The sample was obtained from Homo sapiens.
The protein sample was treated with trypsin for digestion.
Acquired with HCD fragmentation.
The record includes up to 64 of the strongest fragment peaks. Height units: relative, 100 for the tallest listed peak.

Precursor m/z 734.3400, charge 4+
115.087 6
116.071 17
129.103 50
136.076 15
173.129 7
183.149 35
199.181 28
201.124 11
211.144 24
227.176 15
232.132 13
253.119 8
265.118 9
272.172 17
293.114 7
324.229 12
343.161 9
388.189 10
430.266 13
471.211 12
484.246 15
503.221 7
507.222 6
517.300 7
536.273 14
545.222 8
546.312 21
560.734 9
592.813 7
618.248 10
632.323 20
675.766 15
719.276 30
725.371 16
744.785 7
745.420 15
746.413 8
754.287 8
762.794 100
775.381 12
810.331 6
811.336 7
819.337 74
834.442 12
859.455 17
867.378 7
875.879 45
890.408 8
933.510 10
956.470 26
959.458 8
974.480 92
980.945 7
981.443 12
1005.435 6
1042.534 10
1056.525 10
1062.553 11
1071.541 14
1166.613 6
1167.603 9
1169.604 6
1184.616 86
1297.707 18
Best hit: KTSLSDLNDPIILSSDDDDDNDRTNR, probability 0.90
Monoisotopic mass: 2933.3486 Da | Mass error: -6.0 ppm | Matched intensity: 72% | Bond coverage: 17 of 25 | From protein: Sentrin-specific protease 6 (SENP6, Q9GZR1) | Residues: 322-347 | Protein's organism: Homo sapiens | Observed mass: 2933.331 Da
Peak identities:
173.13,int. SL-CO
183.15,int. PI-CO
199.18,int. II-CO
201.12,int. SL
211.14,int. PI
227.18,int. II
324.23,int. PII
343.16,int. DLN
430.27,b4
503.22,y8^2
517.30,b5
536.27,b10^2
546.31,y4
560.73,y9^2
592.81,b11^2
618.25,y10^2
632.32,b6
675.77,y11^2
719.28,y12^2
754.29,y13-NH3^2
762.79,y13^2
775.38,y6
810.33,y14-H2O^2
819.34,y14^2
859.46,b8
875.88,y15^2
890.41,y7
956.47,b9-H2O
974.48,b9
980.95,y17^2
981.44,y17^2 13C
1005.44,y8
1071.54,b10
1166.61,b11-H2O
1184.62,b11
1297.71,b12